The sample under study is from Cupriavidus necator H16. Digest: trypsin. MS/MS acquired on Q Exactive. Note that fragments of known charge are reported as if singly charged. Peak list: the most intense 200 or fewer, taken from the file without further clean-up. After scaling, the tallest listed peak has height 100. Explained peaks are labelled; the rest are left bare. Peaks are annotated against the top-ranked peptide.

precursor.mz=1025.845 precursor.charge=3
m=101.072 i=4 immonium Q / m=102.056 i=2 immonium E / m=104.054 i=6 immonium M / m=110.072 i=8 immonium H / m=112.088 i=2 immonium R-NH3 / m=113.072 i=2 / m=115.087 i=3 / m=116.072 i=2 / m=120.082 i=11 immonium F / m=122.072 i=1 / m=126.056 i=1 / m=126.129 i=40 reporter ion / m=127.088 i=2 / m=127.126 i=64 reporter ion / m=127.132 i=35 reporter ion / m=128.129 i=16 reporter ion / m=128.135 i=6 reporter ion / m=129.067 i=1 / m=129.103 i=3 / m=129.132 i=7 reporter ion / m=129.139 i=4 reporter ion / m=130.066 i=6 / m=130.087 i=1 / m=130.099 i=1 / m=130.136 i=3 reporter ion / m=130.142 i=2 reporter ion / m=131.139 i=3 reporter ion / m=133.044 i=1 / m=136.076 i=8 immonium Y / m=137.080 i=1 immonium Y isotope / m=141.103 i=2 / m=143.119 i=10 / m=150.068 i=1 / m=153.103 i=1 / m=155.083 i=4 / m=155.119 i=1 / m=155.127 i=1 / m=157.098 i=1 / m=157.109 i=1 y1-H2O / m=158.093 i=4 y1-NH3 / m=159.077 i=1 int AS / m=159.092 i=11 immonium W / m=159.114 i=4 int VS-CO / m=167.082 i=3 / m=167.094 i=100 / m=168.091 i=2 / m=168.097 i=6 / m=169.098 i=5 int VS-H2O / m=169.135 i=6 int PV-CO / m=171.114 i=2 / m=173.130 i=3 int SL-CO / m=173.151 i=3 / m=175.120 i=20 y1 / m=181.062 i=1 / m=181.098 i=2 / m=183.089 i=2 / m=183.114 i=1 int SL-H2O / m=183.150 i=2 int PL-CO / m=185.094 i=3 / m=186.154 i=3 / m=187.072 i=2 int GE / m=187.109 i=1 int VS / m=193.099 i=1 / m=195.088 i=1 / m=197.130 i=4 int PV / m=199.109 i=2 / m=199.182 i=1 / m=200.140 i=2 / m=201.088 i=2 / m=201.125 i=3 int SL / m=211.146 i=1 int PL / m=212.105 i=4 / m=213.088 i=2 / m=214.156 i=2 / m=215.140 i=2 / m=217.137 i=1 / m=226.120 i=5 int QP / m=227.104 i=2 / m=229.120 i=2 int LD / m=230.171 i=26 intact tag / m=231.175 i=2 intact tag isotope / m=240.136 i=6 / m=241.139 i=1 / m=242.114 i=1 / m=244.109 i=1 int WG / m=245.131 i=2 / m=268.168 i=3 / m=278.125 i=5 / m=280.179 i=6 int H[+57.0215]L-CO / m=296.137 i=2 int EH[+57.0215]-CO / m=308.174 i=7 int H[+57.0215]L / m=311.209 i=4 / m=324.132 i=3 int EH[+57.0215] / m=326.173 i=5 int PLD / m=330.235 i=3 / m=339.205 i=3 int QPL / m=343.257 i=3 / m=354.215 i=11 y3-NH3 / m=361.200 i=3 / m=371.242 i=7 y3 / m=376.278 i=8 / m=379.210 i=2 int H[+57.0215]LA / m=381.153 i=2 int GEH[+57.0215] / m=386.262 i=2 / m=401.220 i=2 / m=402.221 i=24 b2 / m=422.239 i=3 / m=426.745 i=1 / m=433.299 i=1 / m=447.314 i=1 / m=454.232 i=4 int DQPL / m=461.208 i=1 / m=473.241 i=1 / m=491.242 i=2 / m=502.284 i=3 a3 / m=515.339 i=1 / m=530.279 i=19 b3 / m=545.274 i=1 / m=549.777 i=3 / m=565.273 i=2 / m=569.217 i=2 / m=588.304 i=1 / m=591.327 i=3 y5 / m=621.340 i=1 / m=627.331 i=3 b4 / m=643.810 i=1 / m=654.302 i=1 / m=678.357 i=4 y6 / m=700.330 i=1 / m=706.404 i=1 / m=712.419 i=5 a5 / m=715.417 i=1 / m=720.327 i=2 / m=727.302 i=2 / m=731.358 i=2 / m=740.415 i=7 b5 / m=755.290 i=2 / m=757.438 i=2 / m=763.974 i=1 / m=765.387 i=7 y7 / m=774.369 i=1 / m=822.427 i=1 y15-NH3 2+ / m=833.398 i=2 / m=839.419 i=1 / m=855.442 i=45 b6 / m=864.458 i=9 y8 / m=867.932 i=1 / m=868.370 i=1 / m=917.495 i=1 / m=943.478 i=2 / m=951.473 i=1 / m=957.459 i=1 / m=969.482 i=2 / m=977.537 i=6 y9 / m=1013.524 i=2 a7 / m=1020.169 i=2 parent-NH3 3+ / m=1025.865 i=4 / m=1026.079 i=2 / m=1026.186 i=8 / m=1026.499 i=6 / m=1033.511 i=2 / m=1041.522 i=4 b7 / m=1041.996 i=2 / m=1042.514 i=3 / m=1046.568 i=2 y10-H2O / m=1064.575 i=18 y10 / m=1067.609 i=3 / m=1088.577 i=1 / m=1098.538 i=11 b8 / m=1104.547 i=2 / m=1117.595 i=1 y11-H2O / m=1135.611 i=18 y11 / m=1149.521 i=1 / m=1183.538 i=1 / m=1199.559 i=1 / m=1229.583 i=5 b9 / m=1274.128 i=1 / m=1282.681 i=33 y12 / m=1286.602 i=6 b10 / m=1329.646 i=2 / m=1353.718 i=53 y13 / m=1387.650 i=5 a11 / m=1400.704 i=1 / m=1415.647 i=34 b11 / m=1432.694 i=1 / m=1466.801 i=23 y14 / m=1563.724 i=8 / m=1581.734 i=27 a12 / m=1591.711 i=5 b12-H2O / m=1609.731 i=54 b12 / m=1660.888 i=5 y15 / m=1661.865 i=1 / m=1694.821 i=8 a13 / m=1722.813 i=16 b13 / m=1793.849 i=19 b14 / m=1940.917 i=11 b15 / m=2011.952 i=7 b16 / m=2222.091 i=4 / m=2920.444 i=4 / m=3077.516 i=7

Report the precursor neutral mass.
First m/z − 1.00728, then × 3: 3074.513 Da.

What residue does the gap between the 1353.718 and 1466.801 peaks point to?
gap=113.083; residue=leucine or isoleucine (L/I); residue mass=113.084

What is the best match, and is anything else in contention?
[+229.1629]-GDQPLDWGMGEH[+57.0215]LAFASLVSSGYPVR
ID confidence: 0.90

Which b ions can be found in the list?
b2, b3, b4, b5, b6, b7, b8, b9, b10, b11, b12, b13, b14, b15 and b16.

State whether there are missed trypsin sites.
Zero.

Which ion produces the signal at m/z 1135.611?
m/z 1135.611 = y11; the last 11 residues (ASLVSSGYPVR), charge 1+.

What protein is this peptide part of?
2-oxoglutarate dehydrogenase E1 component (odhA, Q59106), residues 593 to 618.